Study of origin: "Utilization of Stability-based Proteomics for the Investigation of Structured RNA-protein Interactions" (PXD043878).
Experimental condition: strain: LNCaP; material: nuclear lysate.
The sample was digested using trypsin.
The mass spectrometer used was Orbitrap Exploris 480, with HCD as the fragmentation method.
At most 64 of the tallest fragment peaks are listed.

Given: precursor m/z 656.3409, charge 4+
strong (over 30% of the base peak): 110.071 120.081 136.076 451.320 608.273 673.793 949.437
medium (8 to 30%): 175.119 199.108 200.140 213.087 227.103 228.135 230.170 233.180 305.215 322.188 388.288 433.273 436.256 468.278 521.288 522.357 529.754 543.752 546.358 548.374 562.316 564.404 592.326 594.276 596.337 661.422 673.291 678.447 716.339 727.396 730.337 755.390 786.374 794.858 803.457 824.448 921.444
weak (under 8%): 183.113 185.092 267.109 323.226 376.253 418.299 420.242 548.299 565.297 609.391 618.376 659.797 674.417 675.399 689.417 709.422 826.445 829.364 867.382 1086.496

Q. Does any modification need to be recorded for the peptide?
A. Yes, it carries a TMTpro tag on K20.

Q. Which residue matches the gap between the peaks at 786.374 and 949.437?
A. A difference of 163.063 is observed; it matches tyrosine (Y), residue mass 163.063.

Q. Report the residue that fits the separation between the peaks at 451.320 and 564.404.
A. For a gap of 113.084, the match is leucine or isoleucine (L/I), with residue mass 113.084.

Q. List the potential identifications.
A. {"TREGNDLYHEMIESGVINLK(tmtpro)": "firm, 99%"}

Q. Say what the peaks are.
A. Imm-H 110.07; Imm-Y 136.08; int. IN-28 200.14; int. IN 228.14; int. HE 267.11; whole tag 305.22; y1 451.32; b9^2+ 543.75; y2 564.40; b10^2+ 608.27; y3-17 661.42; b6 673.29; b11^2+ 673.79; y3 678.45; b12^2+ 730.34; b7 786.37; b13^2+ 794.86; b14-18^2+ 829.36; a8 921.44; b8 949.44; b9 1086.50

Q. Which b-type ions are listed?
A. b6, b7, b8, b9, b10, b11, b12 and b13.

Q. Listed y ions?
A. y1, y2 and y3.

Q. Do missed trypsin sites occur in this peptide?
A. The sequence shows 1: after R2.

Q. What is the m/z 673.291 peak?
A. m/z 673.291: b6, the first 6 residues (TREGND), charge 1+.